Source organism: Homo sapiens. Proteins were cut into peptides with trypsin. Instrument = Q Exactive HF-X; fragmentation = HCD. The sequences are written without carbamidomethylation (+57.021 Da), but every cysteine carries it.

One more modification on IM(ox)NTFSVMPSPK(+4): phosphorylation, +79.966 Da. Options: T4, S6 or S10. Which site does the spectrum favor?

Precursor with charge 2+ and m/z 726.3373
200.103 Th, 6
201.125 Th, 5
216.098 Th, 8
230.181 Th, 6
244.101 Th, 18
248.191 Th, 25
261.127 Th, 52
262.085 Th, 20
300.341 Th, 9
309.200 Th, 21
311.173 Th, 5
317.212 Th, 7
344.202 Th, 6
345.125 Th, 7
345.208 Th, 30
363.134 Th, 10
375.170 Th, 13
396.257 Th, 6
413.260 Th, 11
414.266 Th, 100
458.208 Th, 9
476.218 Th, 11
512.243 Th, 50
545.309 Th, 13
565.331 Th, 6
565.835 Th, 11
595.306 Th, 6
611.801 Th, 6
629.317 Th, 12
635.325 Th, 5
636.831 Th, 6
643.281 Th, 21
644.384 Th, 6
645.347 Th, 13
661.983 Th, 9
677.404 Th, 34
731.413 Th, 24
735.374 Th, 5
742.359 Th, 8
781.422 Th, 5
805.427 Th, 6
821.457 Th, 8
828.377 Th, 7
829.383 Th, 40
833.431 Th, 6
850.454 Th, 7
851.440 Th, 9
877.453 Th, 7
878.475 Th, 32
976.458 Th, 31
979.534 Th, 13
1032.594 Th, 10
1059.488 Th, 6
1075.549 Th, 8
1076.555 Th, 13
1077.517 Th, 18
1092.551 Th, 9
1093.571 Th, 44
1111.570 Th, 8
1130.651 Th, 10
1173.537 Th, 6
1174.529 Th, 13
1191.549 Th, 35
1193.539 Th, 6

site: S10 | peptide: IM(ox)NTFSVMPS(ph)PK(+4). A fit to y4 at 512.243, y5 at 643.281 and y6 at 742.359 is obtained with S10 and not with S6. When tested against y4 at 512.243, y7 at 829.383 and y8 at 976.458, the placement at S10 holds and the placement at T4 does not.

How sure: 99%
Assigned peaks: int NT = 216.098, y2-H2O = 230.181, y2 = 248.191, b2 = 261.127, int M(ox)N = 262.085, b3-CH4SO = 311.173, y3-H3PO4 = 317.212, int M(ox)NT-H2O = 345.125, int M(ox)NT = 363.134, b3 = 375.170, y4-H3PO4 = 414.266, b4-H2O = 458.208, b4 = 476.218, y4 = 512.243, y5-H3PO4 = 545.309, y5 = 643.281, y6-H3PO4 = 644.384, y7-H3PO4 = 731.413, y6 = 742.359, y7 = 829.383, y8-H3PO4 = 878.475, y8 = 976.458, y9-H3PO4 = 979.534, y9-H2O = 1059.488, y10-H3PO4 = 1093.571, y10-H2O = 1173.537, y10-NH3 = 1174.529, y10 = 1191.549